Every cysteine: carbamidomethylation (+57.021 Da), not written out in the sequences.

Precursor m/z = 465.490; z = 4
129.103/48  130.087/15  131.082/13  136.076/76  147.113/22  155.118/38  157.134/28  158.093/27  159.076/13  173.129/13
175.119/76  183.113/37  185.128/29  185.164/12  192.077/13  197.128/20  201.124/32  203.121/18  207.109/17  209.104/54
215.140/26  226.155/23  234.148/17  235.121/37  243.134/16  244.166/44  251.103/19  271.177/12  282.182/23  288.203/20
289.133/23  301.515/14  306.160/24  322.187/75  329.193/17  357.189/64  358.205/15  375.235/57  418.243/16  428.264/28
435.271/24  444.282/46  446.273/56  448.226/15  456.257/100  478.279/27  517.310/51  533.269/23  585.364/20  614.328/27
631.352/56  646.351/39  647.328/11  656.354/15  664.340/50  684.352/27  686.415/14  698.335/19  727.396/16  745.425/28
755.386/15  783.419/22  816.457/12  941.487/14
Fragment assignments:
147.11 → y1 +K
244.17 → y2 +P
478.28 → y4 +PH
783.42 → y7 +GFT
941.49 → y9 +SA
357.19 → b3 +RAE
456.26 → b4 +V
684.35 → b6 +PM
755.39 → b7 +A
129.10 → y1-H2O
130.09 → y1-NH3
226.16 → y2-H2O
329.19 → a3
428.26 → a4
656.35 → a6
727.40 → a7
136.08 → imm. Y
Suggested sequence: RAEVPMAYSAGFTPHPK - 99%
Mods: none | Calculated monoisotopic mass: 1857.9196 Da | Bond coverage: 9 of 16 | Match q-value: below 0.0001 | Protein match: TIGR03936 family radical SAM-associated protein (OGH68_11820, A0ABY6I802) | Protein positions: 32-48 | Protein's organism: Streptomyces peucetius | Measured neutral mass: 1857.931 Da | Order not shown by the fragments: R1-E3, P5-M6, S9-A10, G11-T13, P14-H15

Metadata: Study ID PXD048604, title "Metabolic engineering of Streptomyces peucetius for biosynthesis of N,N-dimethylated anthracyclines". The sample derives from Streptomyces peucetius subsp. caesius. Cleavage enzyme: trypsin. Precursors were fragmented using HCD; instrument: Q Exactive HF.